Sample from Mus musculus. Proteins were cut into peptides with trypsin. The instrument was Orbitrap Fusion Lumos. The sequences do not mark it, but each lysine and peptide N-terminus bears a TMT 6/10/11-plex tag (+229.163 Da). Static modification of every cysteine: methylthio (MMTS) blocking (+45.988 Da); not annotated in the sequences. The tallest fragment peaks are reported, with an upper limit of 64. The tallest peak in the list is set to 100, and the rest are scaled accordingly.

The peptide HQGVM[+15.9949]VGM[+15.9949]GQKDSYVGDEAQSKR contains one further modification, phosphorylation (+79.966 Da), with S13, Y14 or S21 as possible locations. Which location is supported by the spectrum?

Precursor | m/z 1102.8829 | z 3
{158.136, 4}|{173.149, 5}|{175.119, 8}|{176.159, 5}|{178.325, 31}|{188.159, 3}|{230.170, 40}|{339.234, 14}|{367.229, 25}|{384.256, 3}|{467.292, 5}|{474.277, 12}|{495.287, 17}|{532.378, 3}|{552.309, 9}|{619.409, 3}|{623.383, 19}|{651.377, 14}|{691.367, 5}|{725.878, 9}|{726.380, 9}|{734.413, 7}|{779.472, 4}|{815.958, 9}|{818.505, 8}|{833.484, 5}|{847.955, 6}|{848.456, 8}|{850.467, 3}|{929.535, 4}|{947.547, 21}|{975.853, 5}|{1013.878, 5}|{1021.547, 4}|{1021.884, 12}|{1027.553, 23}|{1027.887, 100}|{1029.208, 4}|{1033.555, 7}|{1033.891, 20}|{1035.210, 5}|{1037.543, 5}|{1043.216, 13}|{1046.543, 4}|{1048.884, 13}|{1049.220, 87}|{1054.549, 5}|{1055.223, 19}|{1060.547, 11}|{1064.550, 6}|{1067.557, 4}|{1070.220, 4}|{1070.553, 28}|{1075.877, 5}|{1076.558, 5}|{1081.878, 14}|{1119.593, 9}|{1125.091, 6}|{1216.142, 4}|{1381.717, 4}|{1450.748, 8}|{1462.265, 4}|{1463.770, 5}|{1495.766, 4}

y10++ at 691.367 and y10 at 1381.717 will fit S13 but will not fit Y14. The signal assigned to y6++ at 474.277, y6 at 947.547 and y8 at 1119.593 is compatible with S13 and not with S21. The site turns out to be S13: HQGVM[+15.9949]VGM[+15.9949]GQKDS[+79.9663]YVGDEAQSKR.

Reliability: confident
Assignments: 175.12 is y1, 532.38 is y2, 619.41 is y3, 818.51 is y5, 947.55 is y6, 474.28 is y6++, 1119.59 is y8, 1381.72 is y10, 691.37 is y10++, 367.23 is b1, 495.29 is b2, 552.31 is b3, 651.38 is b4, 929.54 is y6-H2O, 1450.75 is y11-H3PO4, 725.88 is y11-H3PO4++, 734.41 is b5-CH4SO, 833.48 is b6-CH4SO, 1037.54 is b8-CH4SO, 339.23 is a1, 467.29 is a2, 623.38 is a4, 1070.22 is precursor-H3PO4+++, 230.17 is tag ion, 726.38 is y11-H3PO4++ isotope